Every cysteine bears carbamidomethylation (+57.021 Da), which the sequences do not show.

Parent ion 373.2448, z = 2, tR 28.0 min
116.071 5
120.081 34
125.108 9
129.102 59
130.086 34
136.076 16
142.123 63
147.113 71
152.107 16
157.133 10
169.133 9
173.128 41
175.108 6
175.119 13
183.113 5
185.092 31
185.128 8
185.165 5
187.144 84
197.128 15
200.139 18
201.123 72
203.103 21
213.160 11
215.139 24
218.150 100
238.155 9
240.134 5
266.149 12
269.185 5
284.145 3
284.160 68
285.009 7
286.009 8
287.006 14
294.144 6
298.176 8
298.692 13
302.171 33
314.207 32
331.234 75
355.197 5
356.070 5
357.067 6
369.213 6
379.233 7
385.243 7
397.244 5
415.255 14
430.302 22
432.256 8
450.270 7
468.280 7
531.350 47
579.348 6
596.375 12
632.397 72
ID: ITTVLAK, very strong, 99%
Chemical formula: C34H64N8O10; Explained intensity: 72%; Bonds covered: 6 of 6; Species: Synechococcus elongatus; Observed mass: 744.475 Da; Peptide ends: one end was not made by the enzyme
Marked peaks: 218.15 -> y2; 187.14 -> a2; 331.23 -> y3; 201.12 -> y2-NH3; 632.40 -> y6; 147.11 -> y1; 284.16 -> internal TTV-H2O; 129.10 -> y1-H2O; 531.35 -> y5; 130.09 -> y1-NH3; 302.17 -> internal TTV; 314.21 -> y3-NH3; 185.09 -> internal TT-H2O; 215.14 -> b2; 430.30 -> y4; 203.10 -> internal TT; 200.14 -> y2-H2O; 197.13 -> b2-H2O; 415.26 -> b4; 213.16 -> internal VL; 157.13 -> internal LA-CO; 298.18 -> b3-H2O; 185.13 -> internal LA; 385.24 -> internal TVLA; 175.11 -> internal TT-CO; 397.24 -> b4-H2O; 185.17 -> internal VL-CO

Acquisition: The sample was obtained from Synechococcus elongatus PCC 7942 = FACHB-805. Conditions of this sample: strain: PCC 7942; material: isolated thylakoid membranes; genotype: wild type; medium: BG11; treatment: growth light (40 µmol photons m-2 s-1); time: 14 days. The digestion used trypsin. Acquired on Q Exactive.